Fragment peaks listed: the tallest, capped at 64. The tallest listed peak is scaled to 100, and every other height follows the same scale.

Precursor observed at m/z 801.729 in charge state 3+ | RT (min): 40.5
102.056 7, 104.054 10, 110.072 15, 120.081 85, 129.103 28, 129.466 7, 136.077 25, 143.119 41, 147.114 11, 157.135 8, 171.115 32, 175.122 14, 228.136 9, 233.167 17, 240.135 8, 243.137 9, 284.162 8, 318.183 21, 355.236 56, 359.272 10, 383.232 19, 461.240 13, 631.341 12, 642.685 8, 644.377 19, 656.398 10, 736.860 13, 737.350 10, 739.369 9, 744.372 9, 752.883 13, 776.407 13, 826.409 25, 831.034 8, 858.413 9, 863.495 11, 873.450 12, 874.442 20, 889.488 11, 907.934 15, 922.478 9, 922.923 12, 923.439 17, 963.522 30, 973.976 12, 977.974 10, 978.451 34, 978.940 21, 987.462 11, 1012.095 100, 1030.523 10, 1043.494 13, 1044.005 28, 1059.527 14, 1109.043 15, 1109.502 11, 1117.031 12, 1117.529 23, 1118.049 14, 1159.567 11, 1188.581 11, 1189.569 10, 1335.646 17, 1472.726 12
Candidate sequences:
1) AVFLQEGWHFEWNDGGELIR: near certain
Modified residues: none; Molecular formula: C112H155N29O31; Theoretical neutral mass: 2402.1444 Da; Backbone bonds with an ion: 11 of 19; Observed mass: 2402.165 Da; Order not shown by the fragments: A1-V2, L4-Q5, G7-W8, N13-D14, G15-I19
Fragment assignments: 102.056 (immonium E) | 110.072 (immonium H) | 120.081 (immonium F) | 143.119 (a2) | 171.115 (b2) | 175.122 (y1) | 318.183 (b3) | 644.377 (y6) | 736.860 (y12^2) | 858.413 (y14^2) | 873.450 (y8) | 922.923 (y15^2) | 978.451 (y16-NH3^2) | 1043.494 (y17^2) | 1044.005 (y17^2+i) | 1059.527 (y9) | 1117.031 (y18^2) | 1117.529 (y18^2+i) | 1188.581 (y10) | 1335.646 (y11) | 1472.726 (y12)

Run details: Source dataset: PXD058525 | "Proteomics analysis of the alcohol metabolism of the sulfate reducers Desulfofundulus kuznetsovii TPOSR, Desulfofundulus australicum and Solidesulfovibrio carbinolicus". Sample conditions: material: cells; genotype: wild type; treatment: electron donor: ethanol; dose: 20 mM; medium: sulfate basal medium with cobalt and vitamin B12; time: mid-exponential phase. For digestion, trypsin was used. Fragment spectra were generated by HCD and measured on Orbitrap Exploris 480.